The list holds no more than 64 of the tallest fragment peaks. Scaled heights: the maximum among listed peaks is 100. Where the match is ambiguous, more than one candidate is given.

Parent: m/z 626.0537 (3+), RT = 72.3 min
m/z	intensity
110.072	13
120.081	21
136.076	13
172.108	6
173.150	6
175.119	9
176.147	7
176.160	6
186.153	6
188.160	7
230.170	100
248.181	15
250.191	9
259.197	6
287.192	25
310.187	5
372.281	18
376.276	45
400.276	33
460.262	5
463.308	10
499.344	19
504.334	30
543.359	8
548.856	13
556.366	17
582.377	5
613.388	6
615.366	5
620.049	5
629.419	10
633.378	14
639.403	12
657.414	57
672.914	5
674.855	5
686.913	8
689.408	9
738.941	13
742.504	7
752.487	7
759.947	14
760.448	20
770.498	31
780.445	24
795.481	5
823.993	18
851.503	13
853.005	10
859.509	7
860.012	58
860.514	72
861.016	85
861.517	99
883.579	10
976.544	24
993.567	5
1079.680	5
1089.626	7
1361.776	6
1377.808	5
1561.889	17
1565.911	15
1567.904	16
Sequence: (tmt)-GLVGTIIGRFEQK(tmt) (99%)
Mods: a TMT 6/10/11-plex tag on the N-terminus and a TMT 6/10/11-plex tag on K13 | Chemical formula: C80[13C]8H148N20[15N]2O22 | Monoisotopic mass: 1875.1348 Da | Mass error: +2.4 ppm | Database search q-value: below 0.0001 | Taxon: Synechococcus elongatus | Stretches of unproven order: G8-R9
Peak identities: 230.170 whole tag, 657.414 b5, 376.276 y1, 400.276 b2, 770.498 b6, 504.334 y2, 287.192 b1, 976.544 y6-NH3, 780.445 y4, 120.081 immonium F, 499.344 b3, 372.281 a2, 556.366 b4, 633.378 y3, 738.941 y11(2+), 548.856 b9(2+), 639.403 b5-H2O, 629.419 a5, 883.579 b7, 689.408 y10(2+), 686.913 b11(2+), 742.504 a6, 752.487 b6-H2O, 1089.626 y7-NH3, 259.197 a1, 613.388 b10-H2O(2+), 615.366 y3-H2O, 620.049 p-H2O(3+), 1377.808 y10, 795.481 y12(2+), 460.262 y5-NH3(2+), 1079.680 b9-NH3, 993.567 y6

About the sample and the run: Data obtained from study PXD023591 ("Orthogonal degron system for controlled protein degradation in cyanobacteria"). This one is from Synechococcus elongatus PCC 7942 = FACHB-805. Experimental condition: strain: PCC 7942; method: TMT labelling, nanoLC-MS/MS Q Exactive HF-X, HCD DDA; mixed conditions: uninduced, 2 h induced, 4 h induced degron system (3 replicates each). Digestion enzyme: trypsin.